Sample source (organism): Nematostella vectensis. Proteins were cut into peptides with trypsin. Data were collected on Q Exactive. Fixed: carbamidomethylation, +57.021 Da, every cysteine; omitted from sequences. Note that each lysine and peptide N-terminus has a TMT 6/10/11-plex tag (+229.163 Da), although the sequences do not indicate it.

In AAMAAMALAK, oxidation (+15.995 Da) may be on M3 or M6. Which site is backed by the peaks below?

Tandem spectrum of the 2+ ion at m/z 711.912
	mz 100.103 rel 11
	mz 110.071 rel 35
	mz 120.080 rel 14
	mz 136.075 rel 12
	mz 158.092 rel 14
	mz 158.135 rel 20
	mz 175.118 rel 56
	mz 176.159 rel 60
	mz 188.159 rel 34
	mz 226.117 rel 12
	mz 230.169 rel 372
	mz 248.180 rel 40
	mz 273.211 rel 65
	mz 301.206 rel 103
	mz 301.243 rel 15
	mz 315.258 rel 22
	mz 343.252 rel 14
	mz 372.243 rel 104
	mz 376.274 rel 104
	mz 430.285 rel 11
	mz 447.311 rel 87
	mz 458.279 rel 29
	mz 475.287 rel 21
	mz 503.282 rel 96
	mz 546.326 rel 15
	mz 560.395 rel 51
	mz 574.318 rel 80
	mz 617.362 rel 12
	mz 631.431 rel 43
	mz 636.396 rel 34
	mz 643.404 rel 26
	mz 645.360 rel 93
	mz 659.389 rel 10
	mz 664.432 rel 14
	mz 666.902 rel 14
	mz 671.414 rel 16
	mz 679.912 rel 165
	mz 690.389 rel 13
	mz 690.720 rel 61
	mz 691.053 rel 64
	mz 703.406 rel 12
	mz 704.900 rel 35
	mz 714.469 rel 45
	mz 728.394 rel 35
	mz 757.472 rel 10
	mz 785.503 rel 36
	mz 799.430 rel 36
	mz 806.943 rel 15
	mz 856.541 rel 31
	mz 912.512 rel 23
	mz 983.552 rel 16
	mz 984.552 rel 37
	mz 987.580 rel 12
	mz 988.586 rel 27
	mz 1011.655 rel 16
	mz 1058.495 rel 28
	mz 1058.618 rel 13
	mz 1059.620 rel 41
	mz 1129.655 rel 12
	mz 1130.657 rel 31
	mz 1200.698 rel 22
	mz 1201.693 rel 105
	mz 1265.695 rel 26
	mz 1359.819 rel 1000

Looking at b3 at 503.282, b4 at 574.318 and b5 at 645.360, the match is with M6, not with M3. The position is M6, as in AAMAAM(+15.99)ALAK.

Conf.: 0.99
Explained peaks: 230.169 cleaved tag | 679.912 precursor-CH4SO^2 | 372.243 b2 | 376.274 y1 | 301.206 b1 | 503.282 b3 | 645.360 b5 | 447.311 y2 | 574.318 b4 | 273.211 a1 | 560.395 y3 | 714.469 y5-CH4SO | 631.431 y4 | 799.430 b7-CH4SO | 785.503 y6-CH4SO | 728.394 b6-CH4SO | 856.541 y7-CH4SO | 912.512 b8-CH4SO | 475.287 a3 | 983.552 b9-CH4SO | 546.326 a4 | 1058.618 y9-CH4SO | 987.580 y8-CH4SO | 617.362 a5 | 430.285 y2-NH3